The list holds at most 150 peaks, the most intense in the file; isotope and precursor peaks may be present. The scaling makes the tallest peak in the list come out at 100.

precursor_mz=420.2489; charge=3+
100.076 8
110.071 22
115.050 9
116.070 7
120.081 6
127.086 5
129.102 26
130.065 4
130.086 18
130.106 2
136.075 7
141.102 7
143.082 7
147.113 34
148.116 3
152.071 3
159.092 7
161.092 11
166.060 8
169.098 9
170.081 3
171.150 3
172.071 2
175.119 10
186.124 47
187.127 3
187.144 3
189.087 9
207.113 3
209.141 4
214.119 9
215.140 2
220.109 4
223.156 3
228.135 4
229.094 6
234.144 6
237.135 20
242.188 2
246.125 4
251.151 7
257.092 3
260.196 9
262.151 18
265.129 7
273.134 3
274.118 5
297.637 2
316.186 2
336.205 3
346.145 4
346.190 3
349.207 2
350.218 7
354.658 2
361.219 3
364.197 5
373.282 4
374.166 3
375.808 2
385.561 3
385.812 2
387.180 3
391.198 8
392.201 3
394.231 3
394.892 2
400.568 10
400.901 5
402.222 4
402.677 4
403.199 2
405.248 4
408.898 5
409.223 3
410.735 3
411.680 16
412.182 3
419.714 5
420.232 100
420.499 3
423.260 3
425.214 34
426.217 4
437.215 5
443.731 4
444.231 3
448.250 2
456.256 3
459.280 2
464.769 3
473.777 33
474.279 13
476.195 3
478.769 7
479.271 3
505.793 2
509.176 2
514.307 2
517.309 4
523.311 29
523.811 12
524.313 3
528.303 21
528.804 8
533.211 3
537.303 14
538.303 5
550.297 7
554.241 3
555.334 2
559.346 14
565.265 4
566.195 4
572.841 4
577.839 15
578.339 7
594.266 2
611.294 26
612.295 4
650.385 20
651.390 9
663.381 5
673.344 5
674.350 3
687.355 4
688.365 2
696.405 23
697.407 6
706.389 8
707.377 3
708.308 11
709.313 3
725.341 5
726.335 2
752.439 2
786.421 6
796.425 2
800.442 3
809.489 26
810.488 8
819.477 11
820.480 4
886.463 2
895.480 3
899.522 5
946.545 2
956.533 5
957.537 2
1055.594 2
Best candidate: NVVHLHGELLK [0.99]
Mods: none
Calculated monoisotopic mass: 1257.7194 Da
Mass error: +4.4 ppm
Cleavages seen: 9 of 10
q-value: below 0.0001
From protein: NAD-dependent protein deacylase (cobB, F0RG17)
Residues: 99-109
Protein's organism: Cellulophaga lytica
Precursor neutral mass: 1257.725 Da
Fragment assignments:
y_1 147.113
y_2 260.196
y_3 373.282
y_3^2+ 187.144
y_5 559.346
y_6 696.405
y_7 809.489
y_7^2+ 405.248
y_8 946.545
y_8^2+ 473.777
y_8^3+ 316.186
y_9^2+ 523.311
y_10^2+ 572.841
b_2 214.119
b_8^2+ 443.731
y_1-H2O 129.102
y_1-NH3 130.086
y_2-H2O 242.188
y_8-H2O^2+ 464.769
y_9-H2O^2+ 514.307
a_2 186.124
internal-VVH 336.205
internal-VHL 350.218
internal-LHGE 437.215
imm(H) 110.071
y_1-H2O isotope 130.106
y_1 isotope 148.116
a_2 isotope 187.127
b_8^2+ isotope 444.231
y_8^2+ isotope 474.279
y_9^2+ isotope 523.811
y_9^2+ 2nd isotope 524.313
y_6 isotope 697.407
y_7 isotope 810.488

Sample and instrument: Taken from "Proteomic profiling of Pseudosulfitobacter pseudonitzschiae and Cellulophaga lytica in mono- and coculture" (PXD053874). Organisms in this study: Cellulophaga lytica and Pseudosulfitobacter pseudonitzschiae. Sample details: material: cells from agar colonies; medium: RMAR agar (1.2% agar). Enzymatic digestion was performed using trypsin. These are HCD spectra acquired on Orbitrap Exploris 480.